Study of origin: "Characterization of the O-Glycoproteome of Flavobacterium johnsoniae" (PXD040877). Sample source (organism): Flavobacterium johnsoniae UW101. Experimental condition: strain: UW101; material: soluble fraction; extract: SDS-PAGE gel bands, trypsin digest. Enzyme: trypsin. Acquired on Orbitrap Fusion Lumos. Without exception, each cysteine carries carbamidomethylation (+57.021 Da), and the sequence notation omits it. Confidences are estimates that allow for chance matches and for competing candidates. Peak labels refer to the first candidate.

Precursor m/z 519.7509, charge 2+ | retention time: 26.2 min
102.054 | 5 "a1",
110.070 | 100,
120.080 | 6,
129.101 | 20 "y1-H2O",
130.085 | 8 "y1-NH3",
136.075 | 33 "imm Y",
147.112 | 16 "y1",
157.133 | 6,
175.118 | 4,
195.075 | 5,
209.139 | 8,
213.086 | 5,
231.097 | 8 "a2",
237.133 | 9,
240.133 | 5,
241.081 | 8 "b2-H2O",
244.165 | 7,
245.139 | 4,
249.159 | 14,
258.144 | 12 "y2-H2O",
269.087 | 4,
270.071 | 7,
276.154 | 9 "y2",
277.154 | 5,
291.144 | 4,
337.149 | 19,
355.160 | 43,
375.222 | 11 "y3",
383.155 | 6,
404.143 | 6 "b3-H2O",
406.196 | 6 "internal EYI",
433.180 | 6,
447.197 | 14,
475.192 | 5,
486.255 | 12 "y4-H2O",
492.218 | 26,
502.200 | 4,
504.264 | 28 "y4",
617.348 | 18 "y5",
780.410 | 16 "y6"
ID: EEYIEVEK
Certainty: 99%
Mods: none
Chemical formula: C46H71N9O18
Theoretical neutral mass: 1037.4917 Da
Precursor error: -4.3 ppm
Intensity explained: 41%
Protein: Alpha/beta hydrolase fold protein (Fjoh_3736, A5FDH2)
Organism: Flavobacterium johnsoniae